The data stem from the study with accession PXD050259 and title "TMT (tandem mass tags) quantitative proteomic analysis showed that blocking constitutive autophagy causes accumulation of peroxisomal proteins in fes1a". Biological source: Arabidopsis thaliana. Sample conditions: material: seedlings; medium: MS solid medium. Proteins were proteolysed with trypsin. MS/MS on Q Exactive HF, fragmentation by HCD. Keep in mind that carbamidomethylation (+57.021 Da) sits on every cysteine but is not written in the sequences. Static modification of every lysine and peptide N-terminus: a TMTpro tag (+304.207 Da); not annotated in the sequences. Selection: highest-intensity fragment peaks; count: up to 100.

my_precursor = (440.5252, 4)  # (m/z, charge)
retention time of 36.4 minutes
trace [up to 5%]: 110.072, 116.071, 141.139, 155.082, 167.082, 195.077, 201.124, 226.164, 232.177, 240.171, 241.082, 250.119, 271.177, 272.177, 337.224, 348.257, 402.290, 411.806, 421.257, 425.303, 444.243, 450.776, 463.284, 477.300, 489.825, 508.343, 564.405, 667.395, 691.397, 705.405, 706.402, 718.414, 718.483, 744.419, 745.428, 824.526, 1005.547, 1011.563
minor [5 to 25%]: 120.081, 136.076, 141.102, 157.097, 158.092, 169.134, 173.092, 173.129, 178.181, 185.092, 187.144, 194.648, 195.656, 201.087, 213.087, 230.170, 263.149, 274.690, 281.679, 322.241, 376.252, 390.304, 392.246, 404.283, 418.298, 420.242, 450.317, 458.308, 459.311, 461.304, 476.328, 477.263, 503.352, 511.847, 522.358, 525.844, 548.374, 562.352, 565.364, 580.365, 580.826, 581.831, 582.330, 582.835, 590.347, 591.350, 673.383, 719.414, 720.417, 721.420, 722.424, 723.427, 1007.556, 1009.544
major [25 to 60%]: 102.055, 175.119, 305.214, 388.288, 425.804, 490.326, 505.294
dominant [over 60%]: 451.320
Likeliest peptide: IKEAEEK (confidence 0.95)
Mass error: +0.5 ppm | Matched intensity: 36% | Cleavages seen: 6 of 6 | Residues the ladder does not order: none
Peak identities: 102.055: immonium E | 226.164: y(1)^2+ | 281.679: y(2)-H2O^2+ | 305.214: tag ion | 390.304: a(1) | 418.298: b(1) | 425.804: b(2)^2+ | 451.320: y(1) | 490.326: b(3)^2+ | 525.844: b(4)^2+ | 562.352: y(2)-H2O | 580.365: y(2) | 691.397: y(3)-H2O